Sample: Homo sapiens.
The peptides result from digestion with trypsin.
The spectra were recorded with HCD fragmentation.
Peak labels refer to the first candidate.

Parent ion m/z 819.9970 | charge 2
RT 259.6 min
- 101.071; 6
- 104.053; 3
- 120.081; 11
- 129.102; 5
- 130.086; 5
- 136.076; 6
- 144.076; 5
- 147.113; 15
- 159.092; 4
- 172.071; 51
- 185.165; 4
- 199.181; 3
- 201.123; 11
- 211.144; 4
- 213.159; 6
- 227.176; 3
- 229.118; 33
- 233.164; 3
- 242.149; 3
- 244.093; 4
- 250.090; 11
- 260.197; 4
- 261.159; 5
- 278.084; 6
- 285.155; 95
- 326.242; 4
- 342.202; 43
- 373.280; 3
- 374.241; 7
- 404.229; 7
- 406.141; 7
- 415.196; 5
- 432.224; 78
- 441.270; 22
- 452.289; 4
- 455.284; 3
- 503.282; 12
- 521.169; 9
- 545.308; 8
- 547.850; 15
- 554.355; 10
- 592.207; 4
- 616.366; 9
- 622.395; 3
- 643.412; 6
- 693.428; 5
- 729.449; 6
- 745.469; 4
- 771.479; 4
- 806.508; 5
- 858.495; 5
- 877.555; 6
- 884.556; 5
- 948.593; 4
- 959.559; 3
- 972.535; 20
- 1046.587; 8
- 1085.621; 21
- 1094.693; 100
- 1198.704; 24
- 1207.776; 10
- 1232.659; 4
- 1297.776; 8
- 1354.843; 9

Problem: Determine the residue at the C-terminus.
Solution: Lysine, K.

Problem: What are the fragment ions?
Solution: 147.113 (y1 +K); 643.412 (y7); 771.479 (y8 +Q); 884.556 (y9 +L); 1094.693 (y11 +PI); 547.850 (y11^2+); 1207.776 (y12 +I); 1354.843 (y13 +F); 172.071 (b1 +[Carbamyl]-Q); 285.155 (b2 +I); 432.224 (b3 +F); 545.308 (b4 +I); 129.102 (y1-H2O); 130.086 (y1-NH3); 201.123 (y2-NH3); 415.196 (b3-NH3); 144.076 (a1); 404.229 (a3); 199.181 (int(IL-CO)); 211.144 (int(IP)); 227.176 (int(IL)); 233.164 (int(IF-CO)); 242.149 (int(LQ)); 261.159 (int(IF)); 374.241 (int(IFI)); 452.289 (int(PILQ)); 622.395 (int(PILQGL)); 101.071 (imm. Q); 120.081 (imm. F)

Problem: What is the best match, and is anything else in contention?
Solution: [Carbamyl]-QIFIPILQGLALAAK
Assignment confidence: very strong, 99%

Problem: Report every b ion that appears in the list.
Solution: b1, b2, b3 and b4.